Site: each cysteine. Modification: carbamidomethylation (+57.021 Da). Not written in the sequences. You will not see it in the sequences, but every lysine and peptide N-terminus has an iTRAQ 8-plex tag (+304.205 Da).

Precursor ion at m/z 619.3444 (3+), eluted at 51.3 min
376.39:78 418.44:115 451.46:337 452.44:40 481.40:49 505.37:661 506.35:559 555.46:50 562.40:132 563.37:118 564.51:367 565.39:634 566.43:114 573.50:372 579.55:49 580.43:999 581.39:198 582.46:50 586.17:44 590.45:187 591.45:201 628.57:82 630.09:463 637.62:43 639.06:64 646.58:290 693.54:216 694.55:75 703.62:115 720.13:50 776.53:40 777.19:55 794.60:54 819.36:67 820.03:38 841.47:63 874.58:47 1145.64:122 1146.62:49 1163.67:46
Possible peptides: {"LM(+15.99)PPDSTTIEK": 0.99}
Modified residues: oxidation on M2
Chemical formula: C67[13C]14H138N18[15N]2O26S
Calculated monoisotopic mass: 1855.0222 Da
Error: -5.8 ppm
Share of listed intensity explained: 63%
Cleavages seen: 8 of 10
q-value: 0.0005
Fragment annotation: [(580.43, "y2+"), (565.39, "b2+"), (630.09, "b9-H2O++"), (573.50, "b8-H2O++"), (451.46, "y1+"), (646.58, "y9++"), (693.54, "y3+"), (581.39, "y2+ 13C"), (562.40, "y2-H2O+"), (1145.64, "b8-H2O+"), (703.62, "b10++"), (418.44, "b1+"), (566.43, "b2+ 13C"), (639.06, "b9++"), (794.60, "y4+"), (720.13, "y10++"), (481.40, "b6++"), (1146.62, "b8-H2O+ 13C"), (874.58, "b5+"), (1163.67, "b8+"), (637.62, "y9-H2O++"), (776.53, "y4-H2O+"), (452.44, "y1+ 13C")]

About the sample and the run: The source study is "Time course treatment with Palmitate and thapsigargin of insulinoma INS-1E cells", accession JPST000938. The sample comes from Rattus rattus. Conditions of this sample: material: INS-1E insulinoma cells; strain: INS-1E. Peptides were generated by digestion with trypsin. Acquired on LTQ Orbitrap Velos with CID. Fragment masses are of low resolution, good to about 0.5 m/z.